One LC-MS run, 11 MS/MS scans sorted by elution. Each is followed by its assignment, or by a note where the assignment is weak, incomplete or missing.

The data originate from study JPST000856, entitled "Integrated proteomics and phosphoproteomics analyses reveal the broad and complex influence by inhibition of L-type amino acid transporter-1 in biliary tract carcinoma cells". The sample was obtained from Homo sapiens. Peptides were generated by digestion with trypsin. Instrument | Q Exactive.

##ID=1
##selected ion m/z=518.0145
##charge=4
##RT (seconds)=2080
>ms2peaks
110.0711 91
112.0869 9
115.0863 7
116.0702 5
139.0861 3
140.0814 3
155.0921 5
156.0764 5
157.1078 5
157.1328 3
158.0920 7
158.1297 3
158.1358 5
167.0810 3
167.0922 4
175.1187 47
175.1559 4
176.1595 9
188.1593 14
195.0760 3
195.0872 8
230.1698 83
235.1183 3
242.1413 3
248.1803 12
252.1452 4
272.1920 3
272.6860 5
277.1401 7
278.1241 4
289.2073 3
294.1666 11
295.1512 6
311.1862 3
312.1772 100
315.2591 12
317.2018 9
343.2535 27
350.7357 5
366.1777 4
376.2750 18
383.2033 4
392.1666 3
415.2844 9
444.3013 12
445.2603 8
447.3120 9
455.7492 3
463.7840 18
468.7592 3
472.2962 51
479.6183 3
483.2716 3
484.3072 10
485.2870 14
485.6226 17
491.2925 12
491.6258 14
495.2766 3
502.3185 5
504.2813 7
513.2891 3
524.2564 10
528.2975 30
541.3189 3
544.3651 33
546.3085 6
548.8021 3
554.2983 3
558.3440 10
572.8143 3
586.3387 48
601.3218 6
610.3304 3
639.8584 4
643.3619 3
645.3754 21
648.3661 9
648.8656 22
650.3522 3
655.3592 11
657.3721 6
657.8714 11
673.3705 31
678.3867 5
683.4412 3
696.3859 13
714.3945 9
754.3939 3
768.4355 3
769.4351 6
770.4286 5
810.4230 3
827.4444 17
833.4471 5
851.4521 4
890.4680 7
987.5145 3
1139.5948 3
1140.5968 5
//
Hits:
#1 (tmt)-LENSPGHGK(tmt)S(ph)PDHR, secure
Mods: a TMT 6/10/11-plex tag on the N-terminus, a TMT 6/10/11-plex tag on K9 and phosphorylation on S10
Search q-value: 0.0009
Measured neutral mass: 2068.029 Da
Labelled peaks: 110.0711 = immonium H | 112.0869 = immonium R-17 | 157.1078 = y1-18 | 158.0920 = y1-17 | 167.0922 = GH-28 internal | 175.1187 = y1 | 195.0872 = GH internal | 230.1698 = intact tag | 294.1666 = y2-18 | 295.1512 = y2-17 | 312.1772 = y2 | 315.2591 = a1 | 343.2535 = b1 | 415.2844 = GK(tmt) internal | 444.3013 = a2 | 472.2962 = b2 | 504.2813 = y7-98(2+) | 524.2564 = y4 | 558.3440 = a3 | 572.8143 = y8-98(2+) | 586.3387 = b3 | 601.3218 = y9-98(2+) | 645.3754 = a4 | 655.3592 = b4-18 | 673.3705 = b4 | 770.4286 = b5 | 810.4230 = b6-17 | 827.4444 = b6

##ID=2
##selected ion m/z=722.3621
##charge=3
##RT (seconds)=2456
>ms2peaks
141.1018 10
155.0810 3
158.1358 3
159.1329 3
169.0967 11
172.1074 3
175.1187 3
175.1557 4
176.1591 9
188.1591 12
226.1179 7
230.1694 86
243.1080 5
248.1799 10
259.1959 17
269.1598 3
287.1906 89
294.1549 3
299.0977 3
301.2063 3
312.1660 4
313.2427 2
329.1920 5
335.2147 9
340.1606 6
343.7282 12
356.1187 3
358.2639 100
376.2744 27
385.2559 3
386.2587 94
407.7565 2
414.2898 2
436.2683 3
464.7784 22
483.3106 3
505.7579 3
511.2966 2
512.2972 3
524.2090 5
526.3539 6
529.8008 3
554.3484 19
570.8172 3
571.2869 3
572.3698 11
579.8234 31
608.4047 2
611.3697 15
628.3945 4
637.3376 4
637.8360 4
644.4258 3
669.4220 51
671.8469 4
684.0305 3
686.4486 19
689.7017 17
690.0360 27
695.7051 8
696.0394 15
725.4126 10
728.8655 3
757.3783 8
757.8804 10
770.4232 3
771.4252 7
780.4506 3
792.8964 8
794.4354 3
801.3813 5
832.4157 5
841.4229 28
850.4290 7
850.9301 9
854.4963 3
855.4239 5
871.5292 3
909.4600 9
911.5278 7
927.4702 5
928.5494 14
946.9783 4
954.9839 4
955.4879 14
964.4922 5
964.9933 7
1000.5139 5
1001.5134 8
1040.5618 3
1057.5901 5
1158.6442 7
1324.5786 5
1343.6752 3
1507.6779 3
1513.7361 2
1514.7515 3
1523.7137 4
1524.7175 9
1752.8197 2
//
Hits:
#1 (tmt)-GVPAGNS(ph)DTEGGQPGRK(tmt), secure
Mods: a TMT 6/10/11-plex tag on the N-terminus, phosphorylation on S7 and a TMT 6/10/11-plex tag on K17
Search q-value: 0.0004
Measured neutral mass: 2164.064 Da
Labelled peaks: 141.1018 = PA-28 internal | 155.0810 = PG internal | 169.0967 = PA internal | 226.1179 = QP internal | 230.1694 = intact tag | 243.1080 = AGN internal | 259.1959 = a1 | 287.1906 = b1 | 335.2147 = y4-17(2+) | 340.1606 = PAGN internal | 343.7282 = y4(2+) | 358.2639 = a2 | 376.2744 = y1 | 386.2587 = b2 | 407.7565 = y5(2+) | 436.2683 = y6(2+) | 464.7784 = y7(2+) | 483.3106 = b3 | 526.3539 = a4 | 554.3484 = b4 | 570.8172 = y9-18(2+) | 572.3698 = y3-17 | 579.8234 = y9(2+) | 611.3697 = b5 | 637.3376 = y10(2+) | 637.8360 = y10(2+) iso1 | 669.4220 = y4-17 | 671.8469 = y11-98(2+) | 686.4486 = y4 | 689.7017 = precursor-98(3+) | 690.0360 = precursor-98(3+) iso1 | 725.4126 = b6 | 728.8655 = y12-98(2+) | 757.3783 = y13-98(2+) | 757.8804 = y13-98(2+) iso1 | 792.8964 = y14-98(2+) | 794.4354 = b7-98 | 841.4229 = y15-98(2+) | 854.4963 = y6-17 | 871.5292 = y6 | 909.4600 = b8-98 | 911.5278 = y7-17 | 928.5494 = y7 | 1040.5618 = y8-17 | 1057.5901 = y8 | 1158.6442 = y9

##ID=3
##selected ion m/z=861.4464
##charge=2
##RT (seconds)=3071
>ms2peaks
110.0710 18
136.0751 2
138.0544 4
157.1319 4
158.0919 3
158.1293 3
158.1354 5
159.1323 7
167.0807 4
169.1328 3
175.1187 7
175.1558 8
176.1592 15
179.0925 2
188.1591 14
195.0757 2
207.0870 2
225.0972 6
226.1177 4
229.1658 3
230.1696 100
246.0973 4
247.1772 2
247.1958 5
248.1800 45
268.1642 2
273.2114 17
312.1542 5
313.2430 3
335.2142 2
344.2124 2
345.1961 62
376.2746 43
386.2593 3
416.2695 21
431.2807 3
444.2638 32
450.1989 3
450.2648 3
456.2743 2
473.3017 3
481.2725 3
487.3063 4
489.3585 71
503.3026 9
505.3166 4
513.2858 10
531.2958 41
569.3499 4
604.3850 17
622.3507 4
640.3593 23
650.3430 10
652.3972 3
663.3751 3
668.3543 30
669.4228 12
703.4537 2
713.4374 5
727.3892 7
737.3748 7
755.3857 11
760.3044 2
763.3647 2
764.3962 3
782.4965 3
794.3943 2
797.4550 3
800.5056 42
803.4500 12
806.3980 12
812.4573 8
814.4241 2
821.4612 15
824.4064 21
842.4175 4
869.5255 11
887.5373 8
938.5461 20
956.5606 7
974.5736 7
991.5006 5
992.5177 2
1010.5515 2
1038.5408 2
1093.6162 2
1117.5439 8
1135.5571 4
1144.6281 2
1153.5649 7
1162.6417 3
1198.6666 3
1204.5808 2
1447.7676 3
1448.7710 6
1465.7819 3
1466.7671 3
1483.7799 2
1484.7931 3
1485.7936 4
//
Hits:
#1 (tmt)-DVSHSS(ph)PVDLK(tmt), probable
Mods: a TMT 6/10/11-plex tag on the N-terminus, phosphorylation on S6 and a TMT 6/10/11-plex tag on K11
Measured neutral mass: 1720.878 Da
Labelled peaks: 110.0710 = immonium H | 207.0870 = SH-18 internal | 225.0972 = SH internal | 230.1696 = intact tag | 312.1542 = PVD internal | 345.1961 = b1 | 376.2746 = y1 | 416.2695 = a2 | 444.2638 = b2 | 489.3585 = y2 | 503.3026 = a3 | 513.2858 = b3-18 | 531.2958 = b3 | 604.3850 = y3 | 640.3593 = y10-98(2+) | 650.3430 = b4-18 | 668.3543 = b4 | 703.4537 = y4 | 727.3892 = a5 | 737.3748 = b5-18 | 755.3857 = b5 | 782.4965 = y5-18 | 800.5056 = y5 | 812.4573 = precursor-98(2+) | 824.4064 = b6-98 | 869.5255 = y6-98 | 956.5606 = y7-98 | 1093.6162 = y8-98 | 1135.5571 = b9-98

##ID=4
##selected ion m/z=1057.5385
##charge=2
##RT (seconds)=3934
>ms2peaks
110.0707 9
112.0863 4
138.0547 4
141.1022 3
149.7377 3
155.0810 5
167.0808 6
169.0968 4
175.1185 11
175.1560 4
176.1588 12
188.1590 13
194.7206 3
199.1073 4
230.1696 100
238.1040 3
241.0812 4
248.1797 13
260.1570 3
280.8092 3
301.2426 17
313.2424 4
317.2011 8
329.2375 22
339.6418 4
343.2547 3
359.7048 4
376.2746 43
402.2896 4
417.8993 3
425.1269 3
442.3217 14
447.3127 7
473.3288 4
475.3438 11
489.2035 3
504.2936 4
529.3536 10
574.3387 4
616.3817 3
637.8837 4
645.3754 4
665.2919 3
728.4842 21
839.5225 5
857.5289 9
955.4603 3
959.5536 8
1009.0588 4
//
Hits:
#1 (tmt)-VLSST(ph)SEEDEPGVVK(tmt), uncertain
#2 (tmt)-VLSSTS(ph)EEDEPGVVK(tmt), uncertain
#3 (tmt)-VLSS(ph)TSEEDEPGVVK(tmt), outside chance
Measured neutral mass: 2113.062 Da
Labelled peaks (best match): 230.1696 = intact tag | 301.2426 = a1 | 329.2375 = b1 | 376.2746 = y1 | 442.3217 = b2 | 475.3438 = y2 | 529.3536 = b3 | 616.3817 = b4 | 728.4842 = y5 | 839.5225 = y6-18 | 857.5289 = y6

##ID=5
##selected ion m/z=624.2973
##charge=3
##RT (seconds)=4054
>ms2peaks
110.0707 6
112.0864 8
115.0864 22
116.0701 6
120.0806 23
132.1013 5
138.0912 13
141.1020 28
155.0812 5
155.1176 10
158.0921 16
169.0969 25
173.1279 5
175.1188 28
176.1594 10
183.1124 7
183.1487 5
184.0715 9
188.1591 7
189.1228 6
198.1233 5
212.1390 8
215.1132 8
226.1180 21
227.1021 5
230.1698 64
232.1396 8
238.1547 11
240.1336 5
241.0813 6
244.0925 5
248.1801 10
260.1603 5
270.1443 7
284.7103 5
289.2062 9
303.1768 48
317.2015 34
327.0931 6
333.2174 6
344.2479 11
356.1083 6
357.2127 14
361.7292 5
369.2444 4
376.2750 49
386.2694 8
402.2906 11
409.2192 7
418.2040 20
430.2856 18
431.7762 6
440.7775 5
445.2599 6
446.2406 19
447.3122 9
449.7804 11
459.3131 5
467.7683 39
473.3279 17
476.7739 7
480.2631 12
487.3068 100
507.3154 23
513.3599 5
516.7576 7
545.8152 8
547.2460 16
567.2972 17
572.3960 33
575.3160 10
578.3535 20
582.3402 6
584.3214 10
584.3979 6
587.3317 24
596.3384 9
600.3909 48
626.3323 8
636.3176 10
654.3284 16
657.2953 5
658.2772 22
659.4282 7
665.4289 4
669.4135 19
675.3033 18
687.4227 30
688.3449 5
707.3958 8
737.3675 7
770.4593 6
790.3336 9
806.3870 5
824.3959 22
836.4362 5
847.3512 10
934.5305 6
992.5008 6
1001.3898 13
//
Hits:
#1 (tmt)-SLGLSLS(ph)GGDQEDAGR, secure
Mods: a TMT 6/10/11-plex tag on the N-terminus and phosphorylation on S7
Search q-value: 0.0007
Measured neutral mass: 1869.870 Da
Labelled peaks: 112.0864 = immonium R-17 | 158.0921 = y1-17 | 175.1188 = y1 | 215.1132 = y2-17 | 230.1698 = intact tag | 232.1396 = y2 | 244.0925 = DAG internal | 289.2062 = a1 | 303.1768 = y3 | 317.2015 = b1 | 402.2906 = a2 | 418.2040 = y4 | 430.2856 = b2 | 459.3131 = a3 | 487.3068 = b3 | 547.2460 = y5 | 572.3960 = a4 | 600.3909 = b4 | 657.2953 = y6-18 | 658.2772 = y6-17 | 659.4282 = a5 | 669.4135 = b5-18 | 675.3033 = y6 | 687.4227 = b5 | 790.3336 = y7 | 847.3512 = y8

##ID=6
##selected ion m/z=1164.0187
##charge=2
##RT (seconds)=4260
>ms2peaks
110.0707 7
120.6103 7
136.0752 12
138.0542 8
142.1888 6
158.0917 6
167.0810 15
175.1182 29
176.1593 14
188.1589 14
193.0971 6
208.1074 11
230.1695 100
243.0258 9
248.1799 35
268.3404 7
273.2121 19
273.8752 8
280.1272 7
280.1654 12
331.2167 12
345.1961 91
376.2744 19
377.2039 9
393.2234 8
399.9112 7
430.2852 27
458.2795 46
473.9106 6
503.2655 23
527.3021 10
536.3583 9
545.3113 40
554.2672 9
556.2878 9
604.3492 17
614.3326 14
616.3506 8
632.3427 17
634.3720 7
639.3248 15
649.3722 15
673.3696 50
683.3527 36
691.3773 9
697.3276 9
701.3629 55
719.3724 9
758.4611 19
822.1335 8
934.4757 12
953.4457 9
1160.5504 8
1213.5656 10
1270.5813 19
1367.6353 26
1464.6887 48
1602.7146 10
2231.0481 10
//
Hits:
#1 (tmt)-DLSSSPPGPY(ph)GQEM(ox)YAFR, uncertain
#2 (tmt)-DLSSS(ph)PPGPYGQEM(ox)YAFR, outside chance
Measured neutral mass: 2326.023 Da
Labelled peaks (best match): 136.0752 = immonium Y | 158.0917 = y1-17 | 175.1182 = y1 | 230.1695 = intact tag | 345.1961 = b1 | 393.2234 = y3 | 430.2852 = a2 | 458.2795 = b2 | 527.3021 = b3-18 | 545.3113 = b3 | 556.2878 = y4 | 604.3492 = a4 | 614.3326 = b4-18 | 632.3427 = b4 | 639.3248 = y5-64 | 691.3773 = a5 | 701.3629 = b5-18 | 719.3724 = b5 | 953.4457 = y8-64

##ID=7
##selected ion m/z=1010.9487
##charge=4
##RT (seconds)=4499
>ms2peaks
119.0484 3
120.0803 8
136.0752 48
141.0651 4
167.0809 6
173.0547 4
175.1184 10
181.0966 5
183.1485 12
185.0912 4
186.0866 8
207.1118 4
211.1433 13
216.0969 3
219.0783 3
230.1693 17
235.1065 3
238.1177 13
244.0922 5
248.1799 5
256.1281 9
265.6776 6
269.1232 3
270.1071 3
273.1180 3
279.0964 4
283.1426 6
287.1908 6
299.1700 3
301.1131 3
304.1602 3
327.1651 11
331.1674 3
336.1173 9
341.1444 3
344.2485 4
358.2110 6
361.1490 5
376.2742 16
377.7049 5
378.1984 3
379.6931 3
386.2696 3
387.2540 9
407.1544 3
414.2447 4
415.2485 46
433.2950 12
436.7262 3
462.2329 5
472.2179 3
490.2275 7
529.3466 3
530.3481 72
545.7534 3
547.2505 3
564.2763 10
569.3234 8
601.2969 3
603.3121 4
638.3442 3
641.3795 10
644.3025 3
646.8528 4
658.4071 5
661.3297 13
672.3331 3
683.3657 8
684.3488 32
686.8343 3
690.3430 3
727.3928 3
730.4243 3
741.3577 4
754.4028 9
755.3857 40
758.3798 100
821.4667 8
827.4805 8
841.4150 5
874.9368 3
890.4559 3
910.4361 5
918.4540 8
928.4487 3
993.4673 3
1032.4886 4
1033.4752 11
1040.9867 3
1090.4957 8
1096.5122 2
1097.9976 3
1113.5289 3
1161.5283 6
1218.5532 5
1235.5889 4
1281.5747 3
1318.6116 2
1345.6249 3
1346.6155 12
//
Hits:
#1 (tmt)-RHGSSRS(ph)VVDMDLDDT(ph)DDGDDNAPLFYQPGK(tmt), uncertain
#2 (tmt)-RHGSS(ph)RSVVDMDLDDT(ph)DDGDDNAPLFYQPGK(tmt), outside chance
#3 (tmt)-RHGS(ph)SRSVVDMDLDDT(ph)DDGDDNAPLFYQPGK(tmt), outside chance
#4 (tmt)-RHGSS(ph)RS(ph)VVDMDLDDTDDGDDNAPLFYQPGK(tmt), outside chance
Measured neutral mass: 4039.766 Da
Labelled peaks (best match): 120.0803 = immonium F | 136.0752 = immonium Y | 230.1693 = intact tag | 265.6776 = y3(2+) | 301.1131 = DNA internal | 358.2110 = PLF internal | 376.2742 = y1 | 386.2696 = b1 | 433.2950 = y2 | 530.3481 = y3 | 641.3795 = y4-17 | 646.8528 = b10-98(2+) | 658.4071 = y4 | 686.8343 = b10-18(2+) | 821.4667 = y5

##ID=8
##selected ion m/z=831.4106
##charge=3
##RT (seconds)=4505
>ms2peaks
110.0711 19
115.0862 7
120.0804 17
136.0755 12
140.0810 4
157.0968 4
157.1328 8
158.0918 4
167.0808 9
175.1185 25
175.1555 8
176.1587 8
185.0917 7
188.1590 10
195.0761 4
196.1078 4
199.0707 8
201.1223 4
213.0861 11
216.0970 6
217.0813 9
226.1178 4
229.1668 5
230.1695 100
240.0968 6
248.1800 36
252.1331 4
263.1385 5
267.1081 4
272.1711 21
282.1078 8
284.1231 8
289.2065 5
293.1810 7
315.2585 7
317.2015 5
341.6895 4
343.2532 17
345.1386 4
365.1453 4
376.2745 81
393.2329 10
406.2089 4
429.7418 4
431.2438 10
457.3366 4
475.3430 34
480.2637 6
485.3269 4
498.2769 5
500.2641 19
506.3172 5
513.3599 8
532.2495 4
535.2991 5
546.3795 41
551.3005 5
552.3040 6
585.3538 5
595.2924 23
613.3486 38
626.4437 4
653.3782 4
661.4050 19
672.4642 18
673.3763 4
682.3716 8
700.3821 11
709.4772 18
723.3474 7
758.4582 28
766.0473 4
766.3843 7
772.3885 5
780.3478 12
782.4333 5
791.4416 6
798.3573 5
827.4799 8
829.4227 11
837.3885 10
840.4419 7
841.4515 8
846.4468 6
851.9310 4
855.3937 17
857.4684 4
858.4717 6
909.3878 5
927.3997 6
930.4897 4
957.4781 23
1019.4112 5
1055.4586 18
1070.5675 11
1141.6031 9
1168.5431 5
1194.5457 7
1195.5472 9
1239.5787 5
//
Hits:
#1 (tmt)-SNS(ph)LSEQLAINTS(ph)PDAVK(tmt), probable
#2 (tmt)-SNS(ph)LSEQLAINT(ph)SPDAVK(tmt), outside chance
Mods: a TMT 6/10/11-plex tag on the N-terminus, phosphorylation on S3, phosphorylation on S13 and a TMT 6/10/11-plex tag on K18
Measured neutral mass: 2491.210 Da
Labelled peaks (best match): 230.1695 = intact tag | 284.1231 = PDA internal | 289.2065 = a1 | 317.2015 = b1 | 345.1386 = SEQ internal | 376.2745 = y1 | 431.2438 = b2 | 475.3430 = y2 | 500.2641 = b3-98 | 546.3795 = y3 | 613.3486 = b4-98 | 661.4050 = y4 | 700.3821 = b5-98 | 758.4582 = y5 | 780.3478 = b5-18 | 798.3573 = b5 | 827.4799 = y6-98 | 829.4227 = b6-98 | 909.3878 = b6-18 | 927.3997 = b6 | 957.4781 = b7-98 | 1055.4586 = b7 | 1070.5675 = b8-98 | 1141.6031 = b9-98 | 1168.5431 = b8 | 1239.5787 = b9

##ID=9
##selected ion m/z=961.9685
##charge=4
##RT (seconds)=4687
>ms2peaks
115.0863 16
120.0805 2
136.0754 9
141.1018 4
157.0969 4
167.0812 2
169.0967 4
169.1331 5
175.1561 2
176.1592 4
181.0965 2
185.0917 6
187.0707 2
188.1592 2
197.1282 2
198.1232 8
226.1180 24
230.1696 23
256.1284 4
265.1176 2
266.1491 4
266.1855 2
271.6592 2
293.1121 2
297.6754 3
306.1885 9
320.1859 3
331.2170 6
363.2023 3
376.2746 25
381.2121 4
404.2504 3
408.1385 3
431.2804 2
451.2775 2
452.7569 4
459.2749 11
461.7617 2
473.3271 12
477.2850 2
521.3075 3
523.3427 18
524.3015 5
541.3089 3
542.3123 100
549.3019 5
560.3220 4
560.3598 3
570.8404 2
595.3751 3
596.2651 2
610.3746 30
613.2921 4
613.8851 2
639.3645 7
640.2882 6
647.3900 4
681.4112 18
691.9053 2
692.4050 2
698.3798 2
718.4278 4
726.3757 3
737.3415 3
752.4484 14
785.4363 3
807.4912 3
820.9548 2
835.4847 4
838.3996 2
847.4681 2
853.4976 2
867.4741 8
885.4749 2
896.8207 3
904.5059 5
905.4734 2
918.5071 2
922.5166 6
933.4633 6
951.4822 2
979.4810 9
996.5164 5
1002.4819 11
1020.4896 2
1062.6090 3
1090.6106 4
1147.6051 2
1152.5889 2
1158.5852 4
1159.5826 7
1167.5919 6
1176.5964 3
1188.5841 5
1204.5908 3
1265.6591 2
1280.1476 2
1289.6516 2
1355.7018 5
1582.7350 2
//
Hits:
#1 (tmt)-TQT(ph)PPVSPAPQPTEERLPSS(ph)PVYEDAASFK(tmt), favoured
#2 (tmt)-TQT(ph)PPVSPAPQPTEERLPS(ph)SPVYEDAASFK(tmt), outside chance
#3 (tmt)-TQT(ph)PPVSPAPQPT(ph)EERLPSSPVYEDAASFK(tmt), outside chance
Measured neutral mass: 3843.845 Da
Labelled peaks (best match): 120.0805 = immonium F | 136.0754 = immonium Y | 141.1018 = PA-28 internal | 157.0969 = SP-28 internal | 167.0812 = SP-18 internal | 169.0967 = PA internal | 169.1331 = PV-28 internal | 185.0917 = SP internal | 187.0707 = DA internal | 197.1282 = PV internal | 198.1232 = PQ-28 internal | 226.1180 = PQ internal | 230.1696 = intact tag | 256.1284 = SPA internal | 265.1176 = YE-28 internal | 266.1491 = PAP internal | 293.1121 = YE internal | 331.2170 = b1 | 376.2746 = y1 | 381.2121 = PPVS internal | 408.1385 = YED internal | 431.2804 = a2 | 459.2749 = b2 | 523.3427 = y2 | 542.3123 = b3-98 | 549.3019 = PPVSPA internal | 610.3746 = y3 | 613.2921 = PTEER internal | 639.3645 = b4-98 | 640.2882 = b3 | 681.4112 = y4 | 726.3757 = PTEERL internal | 737.3415 = b4 | 752.4484 = y5 | 835.4847 = b6-98 | 867.4741 = y6 | 905.4734 = a6 | 922.5166 = b7-98 | 933.4633 = b6 | 996.5164 = y7 | 1002.4819 = b7-18 | 1020.4896 = b7 | 1090.6106 = b9-98 | 1159.5826 = y8 | 1167.5919 = y19-98(2+) | 1188.5841 = b9 | 1280.1476 = y21-98(2+) | 1355.7018 = y10 | 1582.7350 = b26(2+)

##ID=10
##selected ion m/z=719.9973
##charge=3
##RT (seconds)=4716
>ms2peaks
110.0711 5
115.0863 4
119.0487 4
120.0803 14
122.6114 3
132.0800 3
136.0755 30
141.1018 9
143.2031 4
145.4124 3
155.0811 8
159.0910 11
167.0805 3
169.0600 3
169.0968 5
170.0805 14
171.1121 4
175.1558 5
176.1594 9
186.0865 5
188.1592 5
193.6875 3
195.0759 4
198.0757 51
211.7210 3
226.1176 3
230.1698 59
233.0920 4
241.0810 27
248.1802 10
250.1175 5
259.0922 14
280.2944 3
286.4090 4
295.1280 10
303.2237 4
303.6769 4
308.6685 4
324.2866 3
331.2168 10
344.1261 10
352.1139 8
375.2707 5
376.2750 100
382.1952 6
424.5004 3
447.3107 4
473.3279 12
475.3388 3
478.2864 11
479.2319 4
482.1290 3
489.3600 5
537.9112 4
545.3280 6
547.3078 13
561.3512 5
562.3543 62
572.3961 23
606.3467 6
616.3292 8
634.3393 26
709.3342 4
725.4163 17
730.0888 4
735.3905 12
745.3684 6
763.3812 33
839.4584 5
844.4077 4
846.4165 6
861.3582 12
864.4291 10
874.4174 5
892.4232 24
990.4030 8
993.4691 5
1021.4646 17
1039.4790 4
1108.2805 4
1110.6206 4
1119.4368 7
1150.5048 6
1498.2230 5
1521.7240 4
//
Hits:
#1 (tmt)-TFS(ph)SEEEEANYWK(tmt), favoured
#2 (tmt)-TFSS(ph)EEEEANYWK(tmt), outside chance
Measured neutral mass: 2156.970 Da
Labelled peaks (best match): 120.0803 = immonium F | 136.0755 = immonium Y | 159.0910 = immonium W | 186.0865 = AN internal | 230.1698 = intact tag | 241.0810 = EE-18 internal | 259.0922 = EE internal | 303.2237 = a1 | 331.2168 = b1 | 376.2750 = y1 | 478.2864 = b2 | 545.3280 = y2-17 | 547.3078 = b3-98 | 562.3543 = y2 | 634.3393 = b4-98 | 725.4163 = y3 | 763.3812 = b5-98 | 839.4584 = y4 | 861.3582 = b5 | 892.4232 = b6-98 | 990.4030 = b6 | 1021.4646 = b7-98 | 1119.4368 = b7 | 1150.5048 = b8-98

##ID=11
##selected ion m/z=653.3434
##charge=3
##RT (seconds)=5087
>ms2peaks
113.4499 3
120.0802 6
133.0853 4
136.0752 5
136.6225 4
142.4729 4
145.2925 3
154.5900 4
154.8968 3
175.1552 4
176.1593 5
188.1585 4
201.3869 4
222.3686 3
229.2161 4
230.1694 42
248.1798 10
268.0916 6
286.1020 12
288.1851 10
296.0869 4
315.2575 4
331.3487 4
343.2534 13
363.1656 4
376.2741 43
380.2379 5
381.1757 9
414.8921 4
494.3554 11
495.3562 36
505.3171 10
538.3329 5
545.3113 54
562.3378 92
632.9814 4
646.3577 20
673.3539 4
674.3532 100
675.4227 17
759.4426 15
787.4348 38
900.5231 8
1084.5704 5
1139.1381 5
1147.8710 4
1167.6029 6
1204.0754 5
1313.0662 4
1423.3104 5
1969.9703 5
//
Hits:
#1 (tmt)-ISDEILS(ph)DTIGEK(tmt), probable
#2 (tmt)-ISDEILSDT(ph)IGEK(tmt), outside chance
Mods: a TMT 6/10/11-plex tag on the N-terminus, phosphorylation on S7 and a TMT 6/10/11-plex tag on K13
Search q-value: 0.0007
Measured neutral mass: 1957.008 Da
Labelled peaks (best match): 230.1694 = intact tag | 315.2575 = a1 | 343.2534 = b1 | 376.2741 = y1 | 505.3171 = y2 | 545.3113 = b3 | 562.3378 = y3 | 646.3577 = a4 | 674.3532 = b4 | 675.4227 = y4 | 759.4426 = y5-17 | 787.4348 = b5 | 900.5231 = b6 | 1084.5704 = b8-98